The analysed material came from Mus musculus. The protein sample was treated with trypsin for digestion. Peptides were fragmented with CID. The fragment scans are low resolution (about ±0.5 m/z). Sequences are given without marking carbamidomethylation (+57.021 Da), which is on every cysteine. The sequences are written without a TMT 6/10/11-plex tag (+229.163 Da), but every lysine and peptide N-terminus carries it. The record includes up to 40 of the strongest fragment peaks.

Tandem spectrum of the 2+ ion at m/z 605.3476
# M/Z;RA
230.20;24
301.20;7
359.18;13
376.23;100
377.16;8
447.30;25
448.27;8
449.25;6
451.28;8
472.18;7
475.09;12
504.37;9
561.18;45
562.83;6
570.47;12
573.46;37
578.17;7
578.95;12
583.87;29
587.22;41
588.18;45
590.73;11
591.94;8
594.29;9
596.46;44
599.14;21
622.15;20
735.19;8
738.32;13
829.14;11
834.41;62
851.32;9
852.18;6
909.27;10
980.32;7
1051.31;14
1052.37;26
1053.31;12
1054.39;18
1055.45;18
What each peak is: 301.20 [b1]; 359.18 [y1-NH3 or y4-H2O^2+]; 376.23 [y1]; 377.16 [y1 iso1]; 475.09 [b3]; 588.18 [y3]; 596.46 [prec-H2O^2+]; 622.15 [b4]; 735.19 [y4]; 834.41 [b6]; 909.27 [y6]
Match: ASSFPDK
Estimated probability: 85%
Mods: only the fixed ones
Molecular formula: C49[13C]8H90N10[15N]2O16
Intensity explained: 42%
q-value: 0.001
Protein: Btk-PH-domain binding protein (Mllt1, Q9ERL0)
Neutral mass: 1208.681 Da
Residues whose order the peaks leave open: P5-D6